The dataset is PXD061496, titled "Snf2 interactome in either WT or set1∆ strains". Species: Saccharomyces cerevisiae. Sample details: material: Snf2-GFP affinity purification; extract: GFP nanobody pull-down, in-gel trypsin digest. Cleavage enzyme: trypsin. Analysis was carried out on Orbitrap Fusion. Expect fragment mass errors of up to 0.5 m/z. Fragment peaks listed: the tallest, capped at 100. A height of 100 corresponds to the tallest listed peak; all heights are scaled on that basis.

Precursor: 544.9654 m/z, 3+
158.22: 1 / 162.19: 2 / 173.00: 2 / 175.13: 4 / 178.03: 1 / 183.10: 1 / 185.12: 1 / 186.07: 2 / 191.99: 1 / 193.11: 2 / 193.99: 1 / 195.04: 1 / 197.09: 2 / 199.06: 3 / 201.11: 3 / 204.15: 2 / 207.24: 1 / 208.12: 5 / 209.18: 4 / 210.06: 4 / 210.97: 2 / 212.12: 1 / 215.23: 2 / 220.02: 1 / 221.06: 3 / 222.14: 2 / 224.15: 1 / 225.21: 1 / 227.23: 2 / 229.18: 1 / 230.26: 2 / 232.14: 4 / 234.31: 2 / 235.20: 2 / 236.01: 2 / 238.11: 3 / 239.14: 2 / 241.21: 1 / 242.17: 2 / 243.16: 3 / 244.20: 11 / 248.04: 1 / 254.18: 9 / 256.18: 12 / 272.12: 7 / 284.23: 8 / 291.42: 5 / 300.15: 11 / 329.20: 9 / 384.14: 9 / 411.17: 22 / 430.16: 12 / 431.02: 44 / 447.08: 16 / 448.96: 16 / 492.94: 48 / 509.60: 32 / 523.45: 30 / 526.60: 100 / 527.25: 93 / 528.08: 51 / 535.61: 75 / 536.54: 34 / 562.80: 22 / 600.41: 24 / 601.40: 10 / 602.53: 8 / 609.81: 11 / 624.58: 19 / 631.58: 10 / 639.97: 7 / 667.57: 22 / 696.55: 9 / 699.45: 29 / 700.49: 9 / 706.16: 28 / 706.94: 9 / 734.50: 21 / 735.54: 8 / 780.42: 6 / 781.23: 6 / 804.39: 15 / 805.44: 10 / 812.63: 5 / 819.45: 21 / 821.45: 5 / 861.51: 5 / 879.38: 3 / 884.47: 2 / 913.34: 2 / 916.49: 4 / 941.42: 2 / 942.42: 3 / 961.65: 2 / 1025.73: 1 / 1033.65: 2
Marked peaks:
- y1, 175.13
- y2, 232.14
- y3, 329.20
- y4, 430.16
- y6, 600.41
- y7, 699.45
- y8, 812.63
- y12²⁺, 609.81
- y13²⁺, 667.57
- b2, 300.15
- b3²⁺, 208.12
- b7, 821.45
- b7²⁺, 411.17
- b8-H2O, 916.49
- a2, 272.12
- y6 13C, 601.40
- y7 13C, 700.49
Potential peptides: {"(+57.02)-NKDTAPHIVVATPGR": "30%", "NK(+57.02)DTAPHIVVATPGR": "25%", "NKD(+57.02)TAPHIVVATPGR": "15%"}
Measured neutral mass: 1631.874 Da